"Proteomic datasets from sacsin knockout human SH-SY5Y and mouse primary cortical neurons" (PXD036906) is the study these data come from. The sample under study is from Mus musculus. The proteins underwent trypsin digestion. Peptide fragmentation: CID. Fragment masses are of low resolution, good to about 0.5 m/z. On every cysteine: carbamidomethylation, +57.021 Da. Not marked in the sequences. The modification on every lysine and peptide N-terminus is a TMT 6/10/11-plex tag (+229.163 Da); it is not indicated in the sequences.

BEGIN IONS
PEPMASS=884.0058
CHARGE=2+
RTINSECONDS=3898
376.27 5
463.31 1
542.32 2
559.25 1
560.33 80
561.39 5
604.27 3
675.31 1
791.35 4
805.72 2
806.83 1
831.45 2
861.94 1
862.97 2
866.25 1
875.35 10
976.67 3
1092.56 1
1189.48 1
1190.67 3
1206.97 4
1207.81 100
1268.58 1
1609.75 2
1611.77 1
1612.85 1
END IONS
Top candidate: IRYESLTDPSK
How sure: 99%
Other contenders: none
Mods: only the fixed ones
Elemental formula: C73[13C]8H133N17[15N]2O24
Mass error: -0.5 ppm
Explained intensity: 86%
Peak assignments: {"y1": 376.27, "y2": 463.31, "y3": 560.33, "y3 13C": 561.39, "b8 2+": 604.27, "y4": 675.31, "b4": 791.35, "y7": 976.67, "b7": 1092.56, "b8-NH3": 1190.67, "b8": 1207.81}